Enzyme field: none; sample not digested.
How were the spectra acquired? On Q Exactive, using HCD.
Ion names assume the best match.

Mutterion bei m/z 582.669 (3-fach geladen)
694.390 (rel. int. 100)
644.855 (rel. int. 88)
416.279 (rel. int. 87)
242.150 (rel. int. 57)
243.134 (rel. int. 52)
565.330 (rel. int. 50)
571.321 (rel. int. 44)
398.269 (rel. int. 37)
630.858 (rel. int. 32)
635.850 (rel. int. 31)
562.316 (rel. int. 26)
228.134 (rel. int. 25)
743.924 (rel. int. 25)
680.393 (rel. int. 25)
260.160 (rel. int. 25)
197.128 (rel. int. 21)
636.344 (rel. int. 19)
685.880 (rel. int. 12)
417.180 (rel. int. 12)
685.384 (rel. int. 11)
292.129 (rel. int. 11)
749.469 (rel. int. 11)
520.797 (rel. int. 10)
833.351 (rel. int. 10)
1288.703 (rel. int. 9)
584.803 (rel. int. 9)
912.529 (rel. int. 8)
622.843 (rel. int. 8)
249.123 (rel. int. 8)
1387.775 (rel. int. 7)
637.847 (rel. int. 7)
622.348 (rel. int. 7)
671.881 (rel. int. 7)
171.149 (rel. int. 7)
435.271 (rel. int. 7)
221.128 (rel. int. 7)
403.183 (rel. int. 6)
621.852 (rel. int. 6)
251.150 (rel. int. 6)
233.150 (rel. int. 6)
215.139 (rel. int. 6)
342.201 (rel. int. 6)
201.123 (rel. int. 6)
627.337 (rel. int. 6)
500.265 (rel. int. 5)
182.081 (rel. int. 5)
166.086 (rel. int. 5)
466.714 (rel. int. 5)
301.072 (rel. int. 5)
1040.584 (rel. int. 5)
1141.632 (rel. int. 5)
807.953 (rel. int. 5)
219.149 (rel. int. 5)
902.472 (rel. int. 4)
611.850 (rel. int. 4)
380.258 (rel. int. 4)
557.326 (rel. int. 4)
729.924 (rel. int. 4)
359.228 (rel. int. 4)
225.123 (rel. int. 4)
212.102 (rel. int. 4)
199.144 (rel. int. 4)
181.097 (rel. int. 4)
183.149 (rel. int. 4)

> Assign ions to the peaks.
y2+ (260.160), y3+ (359.228), b6+ (749.469), b7+ (912.529), b8+ (1040.584), b8++ (520.797), b9+ (1141.632), b9++ (571.321), b10+ (1288.703), b10++ (644.855), b11+ (1387.775), b11++ (694.390), b12++ (743.924), b13++ (807.953), y2-H2O+ (242.150), y2-NH3+ (243.134), y3-NH3+ (342.201), y11-H2O++ (671.881), b9-H2O++ (562.316), b10-H2O++ (635.850), b10-NH3++ (636.344), b11-H2O++ (685.384), b11-NH3++ (685.880), internal VV-CO (171.149), internal VV (199.144), internal TF-CO (221.128), internal VQ (228.134), internal TF (249.123), internal IH (251.150), internal YQ (292.129)

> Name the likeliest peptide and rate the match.
  KKEIHLYQTFVVQL | 99%

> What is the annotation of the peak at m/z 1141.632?
The signal at m/z 1141.632 corresponds to b9+, namely the first 9 residues (KKEIHLYQT), charge 1+.